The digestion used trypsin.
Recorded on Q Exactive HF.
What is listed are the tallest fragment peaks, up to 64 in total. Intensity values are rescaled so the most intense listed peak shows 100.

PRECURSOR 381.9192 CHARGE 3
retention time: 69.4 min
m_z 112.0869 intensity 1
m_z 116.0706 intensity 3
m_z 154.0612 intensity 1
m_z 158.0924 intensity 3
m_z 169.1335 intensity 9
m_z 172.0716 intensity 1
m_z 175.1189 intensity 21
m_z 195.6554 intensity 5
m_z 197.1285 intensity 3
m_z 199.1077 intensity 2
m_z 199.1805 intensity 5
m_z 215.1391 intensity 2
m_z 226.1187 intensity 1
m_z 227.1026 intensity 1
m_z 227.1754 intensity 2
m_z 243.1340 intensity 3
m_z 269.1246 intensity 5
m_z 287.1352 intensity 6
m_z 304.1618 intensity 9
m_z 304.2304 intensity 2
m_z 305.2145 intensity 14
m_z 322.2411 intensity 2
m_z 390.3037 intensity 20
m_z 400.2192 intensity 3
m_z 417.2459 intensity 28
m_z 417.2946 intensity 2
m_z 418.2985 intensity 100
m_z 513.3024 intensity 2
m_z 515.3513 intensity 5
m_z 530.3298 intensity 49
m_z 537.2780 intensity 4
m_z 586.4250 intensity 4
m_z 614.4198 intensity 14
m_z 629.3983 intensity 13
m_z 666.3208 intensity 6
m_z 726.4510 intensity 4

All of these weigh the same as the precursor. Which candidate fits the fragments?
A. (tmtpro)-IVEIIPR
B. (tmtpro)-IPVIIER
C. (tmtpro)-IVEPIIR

Answer: B
The matched b and y ions number 3 for A, 9 for B and 3 for C.

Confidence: 0.99
What each peak is:
112.09: imm. R-NH3
158.09: y1-NH3
169.13: PV-CO internal
175.12: y1
197.13: PV internal
199.18: II-CO internal
215.14: IE-CO internal
227.18: II internal
243.13: IE internal
287.14: y2-NH3
304.16: y2
305.21: cleaved tag
390.30: a1
400.22: y3-NH3
417.25: y3
418.30: b1
513.30: y4-NH3
515.35: b2
530.33: y4
586.43: a3
614.42: b3
629.40: y5
726.45: y6